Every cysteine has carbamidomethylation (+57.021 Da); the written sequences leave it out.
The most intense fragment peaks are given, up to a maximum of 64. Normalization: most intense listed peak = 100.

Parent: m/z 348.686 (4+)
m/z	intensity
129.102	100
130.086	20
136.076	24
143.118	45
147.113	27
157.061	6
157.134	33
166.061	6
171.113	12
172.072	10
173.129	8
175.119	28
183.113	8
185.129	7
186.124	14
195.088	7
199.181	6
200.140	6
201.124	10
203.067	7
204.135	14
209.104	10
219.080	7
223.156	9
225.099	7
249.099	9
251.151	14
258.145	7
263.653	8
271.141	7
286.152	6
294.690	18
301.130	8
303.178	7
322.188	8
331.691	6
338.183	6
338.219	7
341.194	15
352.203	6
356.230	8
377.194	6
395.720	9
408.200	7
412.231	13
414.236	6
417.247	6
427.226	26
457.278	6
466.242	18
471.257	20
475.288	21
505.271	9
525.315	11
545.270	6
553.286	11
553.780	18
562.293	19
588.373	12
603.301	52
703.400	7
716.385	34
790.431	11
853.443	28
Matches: {"GGKLDMSDLKAEK": "99%"}
Modified residues: none | Formula: C58H102N16O21S | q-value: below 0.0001
Labelled peaks: 129.102 is y1-H2O, 147.113 is y1, 475.288 is y4, 130.086 is y1-NH3, 471.257 is b5, 294.690 is y5++, 588.373 is y5, 790.431 is y7, 395.720 is y7++, 356.230 is b4, 258.145 is y2-H2O, 338.219 is b4-H2O, 703.400 is y6, 352.203 is y6++, 457.278 is y4-H2O

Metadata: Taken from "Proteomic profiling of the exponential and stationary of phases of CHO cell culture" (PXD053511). This sample is of Cricetulus griseus origin. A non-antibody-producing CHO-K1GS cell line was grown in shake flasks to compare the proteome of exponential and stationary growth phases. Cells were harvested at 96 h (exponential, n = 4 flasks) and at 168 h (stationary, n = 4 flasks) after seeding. Conditions of this sample: strain: CHO-K1GS (non-antibody producing); material: cell pellet; medium: CD FortiCHO with 4 mM L-glutamine; treatment: cycloheximide before harvest; dose: 100 µg/ml for 5 min; time: 96 h (exponential phase). Enzyme: trypsin. Mass spectrometer: Orbitrap Eclipse. Fragmentation method: HCD.